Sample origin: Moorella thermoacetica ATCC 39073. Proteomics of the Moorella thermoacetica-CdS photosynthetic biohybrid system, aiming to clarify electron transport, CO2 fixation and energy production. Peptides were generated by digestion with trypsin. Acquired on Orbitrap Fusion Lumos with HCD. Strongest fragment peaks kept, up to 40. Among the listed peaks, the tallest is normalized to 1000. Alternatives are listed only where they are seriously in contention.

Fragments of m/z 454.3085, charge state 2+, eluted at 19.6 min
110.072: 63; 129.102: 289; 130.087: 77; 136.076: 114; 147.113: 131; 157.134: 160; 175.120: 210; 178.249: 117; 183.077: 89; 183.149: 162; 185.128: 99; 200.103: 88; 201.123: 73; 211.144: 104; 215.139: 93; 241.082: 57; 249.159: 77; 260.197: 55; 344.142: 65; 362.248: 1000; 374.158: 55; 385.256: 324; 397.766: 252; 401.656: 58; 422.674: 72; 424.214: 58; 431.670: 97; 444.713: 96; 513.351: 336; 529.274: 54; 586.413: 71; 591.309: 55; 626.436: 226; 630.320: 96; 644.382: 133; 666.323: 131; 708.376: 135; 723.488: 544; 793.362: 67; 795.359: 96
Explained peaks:
175.12 y1 +R
385.26 y3 +PI
513.35 y4 +K
626.44 y5 +L
723.49 y6 +P
362.25 y6^2+
397.77 y7^2+ +A
185.13 b2 +IA
157.13 a2
183.15 int. PL-CO
211.14 int. PL
Interpretation: IAPLKPIR (99%)
PTMs: none
Molecular formula: C43H78N12O9
Calculated mass: 906.6015 Da
Share of listed intensity explained: 56%
From protein: Uncharacterized protein (Moth_2280, Q2RG72)
Protein positions: 119-126
Organism: Moorella thermoacetica
Observed mass: 906.602 Da
Order taken from the database: P6-I7